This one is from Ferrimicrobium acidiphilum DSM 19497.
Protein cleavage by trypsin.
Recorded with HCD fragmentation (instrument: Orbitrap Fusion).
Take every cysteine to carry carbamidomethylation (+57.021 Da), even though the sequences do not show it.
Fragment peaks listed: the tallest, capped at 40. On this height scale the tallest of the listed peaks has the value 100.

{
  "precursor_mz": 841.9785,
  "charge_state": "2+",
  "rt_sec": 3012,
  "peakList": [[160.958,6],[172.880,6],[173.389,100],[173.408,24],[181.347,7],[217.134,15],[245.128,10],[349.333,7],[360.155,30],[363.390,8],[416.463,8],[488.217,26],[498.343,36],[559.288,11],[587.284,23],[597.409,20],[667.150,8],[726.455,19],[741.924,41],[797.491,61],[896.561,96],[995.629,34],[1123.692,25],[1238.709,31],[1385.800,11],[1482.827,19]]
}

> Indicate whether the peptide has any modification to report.
None.

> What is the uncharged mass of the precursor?
1681.942 Da = 2 × (m/z − 1.00728).

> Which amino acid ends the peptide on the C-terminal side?
R, arginine.

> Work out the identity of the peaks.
{"896.561": "y8", "797.491": "y7", "741.924": "y13++", "498.343": "y4", "995.629": "y9", "1238.709": "y11", "360.155": "PFD internal", "488.217": "PFDQ internal", "1123.692": "y10", "587.284": "PFDQV internal", "597.409": "y5", "726.455": "y6", "1482.827": "y13", "217.134": "PF-CO internal", "1385.800": "y12", "245.128": "PF internal"}

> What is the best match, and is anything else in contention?
* VTPFDQVVAEVPLLR - 99%

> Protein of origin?
Uncharacterized protein (FEAC_09060, A0A0D8FYK4), residues 100 to 114.

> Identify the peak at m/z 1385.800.
That peak, m/z 1385.800, is y12: the last 12 residues (FDQVVAEVPLLR), charge 1+.

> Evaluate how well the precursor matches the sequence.
Theoretical m/z 841.9774; mass error +1.3 ppm.